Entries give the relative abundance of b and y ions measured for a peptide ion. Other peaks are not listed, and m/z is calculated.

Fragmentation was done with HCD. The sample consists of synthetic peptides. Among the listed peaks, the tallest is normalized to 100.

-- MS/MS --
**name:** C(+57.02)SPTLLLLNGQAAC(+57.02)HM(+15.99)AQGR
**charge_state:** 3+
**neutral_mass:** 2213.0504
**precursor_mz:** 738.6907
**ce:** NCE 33
175.119/16 (y_1+)
232.140/20 (y_2+)
358.169/6 (y_6++)
360.199/15 (y_3+)
431.236/31 (y_4+)
473.703/4 (y_8++)
578.271/19 (y_5+)
601.761/4 (y_11++)
715.330/100 (y_6+)
1202.515/20 (y_11+)

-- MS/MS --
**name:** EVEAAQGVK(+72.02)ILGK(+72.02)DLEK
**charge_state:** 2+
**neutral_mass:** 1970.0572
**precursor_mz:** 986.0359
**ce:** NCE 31
147.113/24 (y_1+)
229.118/50 (b_2+)
276.155/13 (y_2+)
358.161/50 (b_3+)
389.239/19 (y_3+)
429.198/38 (b_4+)
500.235/24 (b_5+)
504.266/32 (y_4+)
594.348/2 (y_9++)
628.294/6 (b_6+)
643.882/1 (y_10++)
672.393/2 (y_11++)
685.315/16 (b_7+)
704.383/14 (y_5+)
734.406/1 (b_13++)
736.422/2 (y_12++)
761.404/91 (y_6+)
784.384/12 (b_8+)
848.462/1 (b_15++)
874.488/69 (y_7+)
984.500/2 (b_9+)
987.572/100 (y_8+)
1097.584/2 (b_10+)
1187.688/69 (y_9+)
1267.689/1 (b_12+)
1286.757/14 (y_10+)
1343.778/57 (y_11+)
1471.837/12 (y_12+)
1542.874/13 (y_13+)
1582.832/2 (b_14+)
1613.911/6 (y_14+)
1742.953/1 (y_15+)

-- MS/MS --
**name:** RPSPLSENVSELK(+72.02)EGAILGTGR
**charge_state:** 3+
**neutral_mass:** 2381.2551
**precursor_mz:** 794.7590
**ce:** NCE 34
175.119/100 (y_1+)
390.210/40 (y_4+)
503.294/53 (y_5+)
616.378/33 (y_6+)
744.436/91 (y_8+)
873.479/98 (y_9+)
881.448/29 (b_8+)
1067.548/100 (b_10+)
1073.595/37 (y_10+)
1186.679/27 (y_11+)
1196.591/59 (b_11+)
1309.675/48 (b_12+)

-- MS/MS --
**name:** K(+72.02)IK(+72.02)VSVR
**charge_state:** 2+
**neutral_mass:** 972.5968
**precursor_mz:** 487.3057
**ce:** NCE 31
175.119/28 (y_1+)
274.187/3 (y_2+)
314.207/13 (b_2+)
330.706/4 (y_5++)
361.219/21 (y_3+)
387.248/9 (y_6++)
460.288/28 (y_4+)
514.324/13 (b_3+)
613.392/1 (b_4+)
660.404/100 (y_5+)
700.424/2 (b_5+)
773.488/21 (y_6+)

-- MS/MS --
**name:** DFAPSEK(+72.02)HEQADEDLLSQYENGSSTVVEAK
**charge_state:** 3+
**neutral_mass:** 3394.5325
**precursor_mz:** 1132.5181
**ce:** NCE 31
147.113/73 (y_1+)
218.150/91 (y_2+)
263.103/83 (b_2+)
334.140/21 (b_3+)
347.193/51 (y_3+)
431.193/5 (b_4+)
446.261/100 (y_4+)
518.225/17 (b_5+)
545.329/31 (y_5+)
647.267/28 (b_6+)
706.339/5 (y_13++)
714.307/9 (b_12++)
749.855/3 (y_14++)
806.397/7 (y_15++)
820.441/36 (y_8+)
836.342/61 (b_14++)
847.383/24 (b_7+)
877.463/58 (y_9+)
892.884/79 (b_15++)
949.426/55 (b_16++)
984.442/38 (b_8+)
991.505/89 (y_10+)
992.942/31 (b_17++)
1113.485/7 (b_9+)
1120.548/45 (y_11+)
1138.503/40 (b_19++)
1203.024/42 (b_20++)
1206.556/10 (y_22++)
1241.543/11 (b_10+)
1283.611/75 (y_12+)
1288.557/9 (b_22++)
1312.580/24 (b_11+)
1332.073/29 (b_23++)
1475.647/16 (b_26++)
1498.702/36 (y_14+)
1589.702/8 (b_28++)
1611.786/30 (y_15+)
1724.870/7 (y_16+)
1897.845/30 (b_16+)

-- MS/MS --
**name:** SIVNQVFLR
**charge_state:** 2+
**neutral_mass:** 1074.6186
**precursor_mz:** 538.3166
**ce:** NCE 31
175.119/84 (y_1+)
201.123/100 (b_2+)
267.674/2 (y_4++)
288.203/20 (y_2+)
300.192/33 (b_3+)
388.724/11 (y_6++)
414.235/1 (b_4+)
435.271/51 (y_3+)
534.340/28 (y_4+)
542.293/5 (b_5+)
641.362/4 (b_6+)
662.398/34 (y_5+)
776.441/75 (y_6+)
875.510/83 (y_7+)

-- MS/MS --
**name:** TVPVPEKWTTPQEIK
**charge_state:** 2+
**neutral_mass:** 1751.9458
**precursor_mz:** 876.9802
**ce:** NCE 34
147.113/56 (y_1+)
201.123/12 (b_2+)
260.197/71 (y_2+)
298.176/10 (b_3+)
389.239/30 (y_3+)
397.245/63 (b_4+)
517.298/100 (y_4+)
1364.721/50 (b_12+)

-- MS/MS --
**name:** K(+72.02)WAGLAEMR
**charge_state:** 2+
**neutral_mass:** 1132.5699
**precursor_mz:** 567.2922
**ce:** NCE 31
175.119/13 (y_1+)
306.159/12 (y_2+)
310.165/1 (y_5++)
387.203/22 (b_2+)
435.202/3 (y_3+)
458.240/13 (b_3+)
467.234/1 (y_8++)
506.239/9 (y_4+)
515.261/2 (b_4+)
619.323/3 (y_5+)
628.345/4 (b_5+)
676.345/38 (y_6+)
699.382/1 (b_6+)
747.382/100 (y_7+)
828.425/1 (b_7+)
933.461/26 (y_8+)

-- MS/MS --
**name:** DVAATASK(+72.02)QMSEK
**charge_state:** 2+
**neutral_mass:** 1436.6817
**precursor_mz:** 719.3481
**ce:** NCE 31
147.113/84 (y_1+)
215.103/81 (b_2+)
286.140/100 (b_3+)
357.177/19 (b_4+)
363.187/55 (y_3+)
455.221/4 (y_7++)
458.225/27 (b_5+)
494.228/14 (y_4+)
538.258/4 (b_10++)
581.774/10 (b_11++)
622.286/25 (y_5+)
822.403/28 (y_6+)
909.435/46 (y_7+)
944.468/3 (b_9+)
980.472/35 (y_8+)
1081.519/32 (y_9+)
1152.557/17 (y_10+)

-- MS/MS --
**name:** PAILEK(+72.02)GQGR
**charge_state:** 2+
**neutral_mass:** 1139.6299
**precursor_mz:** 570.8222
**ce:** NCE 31
169.097/100 (b_2+)
175.119/24 (y_1+)
232.140/8 (y_2+)
282.181/45 (b_3+)
373.693/1 (y_6++)
395.265/8 (b_4+)
417.220/23 (y_4+)
430.235/5 (y_7++)
455.256/1 (b_8++)
486.777/2 (y_8++)
524.308/5 (b_5+)
617.337/24 (y_5+)
724.424/2 (b_6+)
746.379/44 (y_6+)
781.445/1 (b_7+)
859.463/62 (y_7+)
966.525/1 (b_9+)
972.547/37 (y_8+)
1043.584/21 (y_9+)

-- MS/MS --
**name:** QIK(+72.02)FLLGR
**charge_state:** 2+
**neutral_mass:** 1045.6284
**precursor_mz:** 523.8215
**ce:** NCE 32
175.119/14 (y_1+)
232.140/42 (y_2+)
242.150/12 (b_2+)
303.192/1 (y_5++)
345.224/40 (y_3+)
403.250/10 (y_6++)
442.266/7 (b_3+)
458.309/52 (y_4+)
459.792/1 (y_7++)
589.334/2 (b_4+)
605.377/100 (y_5+)
702.419/1 (b_5+)
805.493/75 (y_6+)
872.524/1 (b_7+)
918.577/6 (y_7+)

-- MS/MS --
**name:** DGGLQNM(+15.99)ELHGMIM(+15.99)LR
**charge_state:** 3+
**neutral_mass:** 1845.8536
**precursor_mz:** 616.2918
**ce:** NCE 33
173.056/39 (b_2+)
175.119/21 (y_1+)
230.077/100 (b_3+)
288.203/7 (y_2+)
340.185/3 (y_5++)
343.161/14 (b_4+)
435.238/11 (y_3+)
437.225/24 (y_7++)
471.220/2 (b_5+)
493.767/9 (y_8++)
548.323/12 (y_4+)
558.289/5 (y_9++)
631.806/17 (y_10++)
679.363/9 (y_5+)
688.828/40 (y_11++)
736.384/62 (y_6+)
752.857/20 (y_12++)
837.910/3 (y_14++)
873.443/43 (y_7+)
986.527/15 (y_8+)
1115.570/10 (y_9+)
1262.605/1 (y_10+)